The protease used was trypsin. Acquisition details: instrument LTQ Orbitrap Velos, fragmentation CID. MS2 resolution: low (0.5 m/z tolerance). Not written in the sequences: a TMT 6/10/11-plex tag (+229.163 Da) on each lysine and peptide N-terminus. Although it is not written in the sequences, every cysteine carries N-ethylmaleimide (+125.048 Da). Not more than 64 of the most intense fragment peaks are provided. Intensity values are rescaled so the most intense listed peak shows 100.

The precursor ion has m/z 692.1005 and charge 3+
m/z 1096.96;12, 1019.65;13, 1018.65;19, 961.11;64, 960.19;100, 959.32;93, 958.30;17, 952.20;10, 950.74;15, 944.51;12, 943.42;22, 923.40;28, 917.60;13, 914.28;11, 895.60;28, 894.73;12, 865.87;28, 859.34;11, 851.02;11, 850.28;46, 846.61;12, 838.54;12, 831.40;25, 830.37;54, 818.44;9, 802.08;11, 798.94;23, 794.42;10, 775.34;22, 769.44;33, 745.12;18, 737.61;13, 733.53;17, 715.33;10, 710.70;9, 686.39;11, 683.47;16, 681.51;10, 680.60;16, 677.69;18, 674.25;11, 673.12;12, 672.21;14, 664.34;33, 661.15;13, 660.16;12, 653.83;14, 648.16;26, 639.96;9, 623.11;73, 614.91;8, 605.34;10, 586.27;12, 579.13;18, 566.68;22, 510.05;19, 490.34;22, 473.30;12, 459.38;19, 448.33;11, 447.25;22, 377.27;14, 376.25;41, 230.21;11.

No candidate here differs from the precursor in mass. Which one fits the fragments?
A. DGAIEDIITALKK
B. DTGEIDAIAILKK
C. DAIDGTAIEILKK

A (DGAIEDIITALKK).

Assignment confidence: 99%
Assigned peaks: 623.11 (y7^2) | 830.37 (b6) | 850.28 (b12^2) | 376.25 (y1) | 865.87 (y12^2) | 831.40 (b6 M+1) | 943.42 (b7) | 566.68 (y6^2) | 510.05 (y5^2) | 1018.65 (y5) | 745.12 (y9^2) | 733.53 (y2) | 680.60 (y8^2) | 377.27 (y1 M+1) | 917.60 (y4) | 1019.65 (y5 M+1) | 944.51 (b7 M+1) | 586.27 (b4) | 473.30 (b3) | 846.61 (y3) | 686.39 (parent-18^3) | 715.33 (b5) | 614.91 (b10^2)